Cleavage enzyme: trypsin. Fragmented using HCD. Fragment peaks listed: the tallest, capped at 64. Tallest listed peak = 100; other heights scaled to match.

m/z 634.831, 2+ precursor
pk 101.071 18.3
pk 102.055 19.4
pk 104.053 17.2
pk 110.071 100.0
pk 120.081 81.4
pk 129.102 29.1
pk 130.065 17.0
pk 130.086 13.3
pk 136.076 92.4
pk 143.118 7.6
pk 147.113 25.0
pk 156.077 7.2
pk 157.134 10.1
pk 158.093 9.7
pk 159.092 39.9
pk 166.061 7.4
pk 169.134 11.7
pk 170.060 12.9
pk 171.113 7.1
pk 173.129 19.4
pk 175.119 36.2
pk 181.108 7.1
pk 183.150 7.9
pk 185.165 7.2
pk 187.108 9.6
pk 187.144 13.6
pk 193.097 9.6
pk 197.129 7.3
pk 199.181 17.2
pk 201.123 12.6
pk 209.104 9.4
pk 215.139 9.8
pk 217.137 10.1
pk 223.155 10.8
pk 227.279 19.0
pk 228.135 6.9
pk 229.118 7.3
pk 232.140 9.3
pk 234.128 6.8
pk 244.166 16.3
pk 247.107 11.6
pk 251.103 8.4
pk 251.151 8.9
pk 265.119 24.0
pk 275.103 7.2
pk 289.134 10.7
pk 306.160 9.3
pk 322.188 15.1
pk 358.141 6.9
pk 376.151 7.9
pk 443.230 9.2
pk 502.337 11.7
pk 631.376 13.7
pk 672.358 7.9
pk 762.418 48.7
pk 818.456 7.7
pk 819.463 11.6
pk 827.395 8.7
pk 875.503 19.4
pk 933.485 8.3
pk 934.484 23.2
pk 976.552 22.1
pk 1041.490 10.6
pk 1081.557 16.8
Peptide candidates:
#1 EYTIMETLIR, confident, 99%
Modifications: none
Theoretical neutral mass: 1267.6482 Da
Specificity: one end was not made by the enzyme
Order taken from the database: E1-Y2, T7-I9
Annotation: [(102.06, "a1"), (104.05, "M immonium"), (136.08, "Y immonium"), (158.09, "y1-NH3"), (175.12, "y1"), (265.12, "a2"), (275.10, "b2-H2O"), (376.15, "b3-H2O"), (502.34, "y4"), (631.38, "y5"), (762.42, "y6"), (875.50, "y7"), (976.55, "y8")]